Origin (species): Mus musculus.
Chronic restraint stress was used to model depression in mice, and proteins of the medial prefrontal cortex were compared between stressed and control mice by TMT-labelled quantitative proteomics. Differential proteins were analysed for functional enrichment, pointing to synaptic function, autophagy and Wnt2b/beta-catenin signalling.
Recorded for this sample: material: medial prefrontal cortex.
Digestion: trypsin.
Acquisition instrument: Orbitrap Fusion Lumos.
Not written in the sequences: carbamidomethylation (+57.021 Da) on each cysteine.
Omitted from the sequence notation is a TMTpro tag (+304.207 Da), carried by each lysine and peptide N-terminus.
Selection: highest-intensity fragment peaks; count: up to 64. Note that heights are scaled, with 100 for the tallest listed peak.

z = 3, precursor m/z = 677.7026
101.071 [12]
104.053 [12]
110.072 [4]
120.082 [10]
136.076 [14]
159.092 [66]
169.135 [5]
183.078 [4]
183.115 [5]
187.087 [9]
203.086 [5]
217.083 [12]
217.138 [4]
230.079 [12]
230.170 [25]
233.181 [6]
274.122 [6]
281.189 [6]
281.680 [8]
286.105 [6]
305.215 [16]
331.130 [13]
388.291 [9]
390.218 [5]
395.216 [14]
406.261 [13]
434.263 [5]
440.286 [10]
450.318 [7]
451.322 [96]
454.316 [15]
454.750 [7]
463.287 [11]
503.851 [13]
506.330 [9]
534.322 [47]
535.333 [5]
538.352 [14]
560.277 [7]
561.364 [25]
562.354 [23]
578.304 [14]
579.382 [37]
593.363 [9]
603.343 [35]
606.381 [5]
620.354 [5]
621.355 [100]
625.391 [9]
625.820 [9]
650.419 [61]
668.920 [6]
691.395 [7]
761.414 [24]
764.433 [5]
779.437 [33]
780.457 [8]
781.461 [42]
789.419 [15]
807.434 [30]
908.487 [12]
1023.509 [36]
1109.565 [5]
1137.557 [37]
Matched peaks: {"y1 +K": 451.32, "y2 +Q": 579.38, "y3 +A": 650.42, "y4 +M": 781.46, "b1 +T": 406.26, "b2 +G": 463.29, "b3 +A": 534.32, "b4 +S": 621.36, "b5 +W": 807.43, "b6 +T": 908.49, "b7 +D": 1023.51, "b8 +N": 1137.56, "y2-NH3": 562.35, "y2-NH3²⁺": 281.68, "y4-NH3": 764.43, "b4-H2O": 603.34, "b5-H2O": 789.42, "a3": 506.33, "a4": 593.36, "a5": 779.44, "a8": 1109.57, "int(MA)": 203.09, "int(TD)": 217.08, "int(DN)": 230.08, "int(SW)": 274.12, "imm. Q": 101.07, "imm. M": 104.05, "imm. W": 159.09, "intact tag": 305.22}
Candidate sequences:
1. TGASWTDNIMAQK, 0.99
Mods: only the fixed ones
Chemical formula: C76[13C]14H145N19[15N]4O27S
Calculated mass: 2030.0752 Da
Explained intensity: 71%
Bonds covered: 12 of 12
Source protein: Arpin (Arpin, Q9D0A3)
Protein's organism: Mus musculus
Precursor neutral mass: 2030.086 Da
Residues whose order the peaks leave open: none